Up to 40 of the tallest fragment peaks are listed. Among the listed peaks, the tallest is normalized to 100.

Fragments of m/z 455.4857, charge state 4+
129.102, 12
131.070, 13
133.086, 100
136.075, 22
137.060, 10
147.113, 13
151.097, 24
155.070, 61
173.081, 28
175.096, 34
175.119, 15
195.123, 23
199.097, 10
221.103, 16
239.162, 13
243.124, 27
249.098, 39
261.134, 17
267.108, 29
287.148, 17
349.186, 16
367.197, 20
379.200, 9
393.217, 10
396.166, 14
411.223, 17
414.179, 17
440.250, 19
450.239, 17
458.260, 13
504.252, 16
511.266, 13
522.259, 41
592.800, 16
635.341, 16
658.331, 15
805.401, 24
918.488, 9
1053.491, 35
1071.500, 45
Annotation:
147.113	y1 +K
393.217	y3 +M(ox)V
522.259	y4 +E
635.341	y5 +L
267.108	b2 +EH
414.179	b3 +F
1071.500	b9
592.800	b10++ +L
129.102	y1-H2O
458.260	y4-CH4SO
504.252	y4-H2O
249.098	b2-H2O
396.166	b3-H2O
1053.491	b9-H2O
Peptide: EHFFGARPELLEM(ox)VK
ID confidence: confident
Calculated monoisotopic mass: 1817.9134 Da | Error: +0.1 ppm | Cleavages seen: 7 of 14 | Source protein: Pyruvate dehydrogenase E1 component (aceE, Q59637) | Residues: 330-344 | Residues the ladder does not order: E1-H2, F4-E9, M13-V14

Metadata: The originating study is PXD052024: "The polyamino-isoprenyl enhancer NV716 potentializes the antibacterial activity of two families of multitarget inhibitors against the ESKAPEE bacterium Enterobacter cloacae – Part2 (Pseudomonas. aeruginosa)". The sample was taken from Pseudomonas aeruginosa BWHPSA046. Recorded for this sample: strain: PAO1; material: total cell lysate; extract: streptavidin enrichment of desthiobiotin-clicked proteins. Cleaved with trypsin. Acquired on Q Exactive Plus. Multiply charged fragments may be listed at their singly charged m/z, since the data were charge-deconvoluted.